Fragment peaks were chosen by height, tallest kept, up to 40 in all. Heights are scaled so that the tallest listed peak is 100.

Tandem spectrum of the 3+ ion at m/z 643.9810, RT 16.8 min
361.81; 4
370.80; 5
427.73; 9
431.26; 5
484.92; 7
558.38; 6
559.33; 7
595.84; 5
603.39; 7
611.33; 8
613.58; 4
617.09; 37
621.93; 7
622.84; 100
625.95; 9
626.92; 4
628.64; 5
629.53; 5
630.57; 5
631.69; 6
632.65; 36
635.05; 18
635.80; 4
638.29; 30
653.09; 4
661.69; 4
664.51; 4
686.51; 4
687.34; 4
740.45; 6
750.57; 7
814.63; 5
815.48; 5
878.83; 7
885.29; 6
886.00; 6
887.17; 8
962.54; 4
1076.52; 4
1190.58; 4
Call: (+304.21)-GGPSHNNM(+15.99)QQQQQR (99%)
Modifications: a TMTpro tag on the N-terminus and oxidation on M8
Elemental formula: C70[13C]7H125N27[15N]2O27S
Error: +0.8 ppm
Share of listed intensity explained: 31%
Bonds covered: 9 of 13
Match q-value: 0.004
Order not shown by the fragments: G1-S4, Q13-R14
Fragment annotation:
| m/z | ion |
|---|---|
| 370.80 | b5++ |
| 427.73 | b6++ |
| 431.26 | y3 |
| 484.92 | b7++ |
| 558.38 | b8++ |
| 559.33 | y4 |
| 595.84 | y9++ |
| 603.39 | b4 |
| 638.29 | prec-H2O+++ |
| 664.51 | y10++ |
| 686.51 | b10++ |
| 687.34 | y5 |
| 740.45 | b5 |
| 750.57 | b11++ |
| 814.63 | b12++ |
| 815.48 | y6 |
| 962.54 | y7 |
| 1076.52 | y8 |
| 1190.58 | y9 |

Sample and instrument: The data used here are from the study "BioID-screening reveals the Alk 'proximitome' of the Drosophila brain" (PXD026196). Taxonomy: Drosophila melanogaster. Conditions of this sample: material: larval brain; extract: streptavidin pull-down of biotinylated proteins. Protein digestion was performed with trypsin. Fragmentation was carried out by CID, with Orbitrap Fusion Lumos as the instrument. Expect fragment mass errors of up to 0.5 m/z.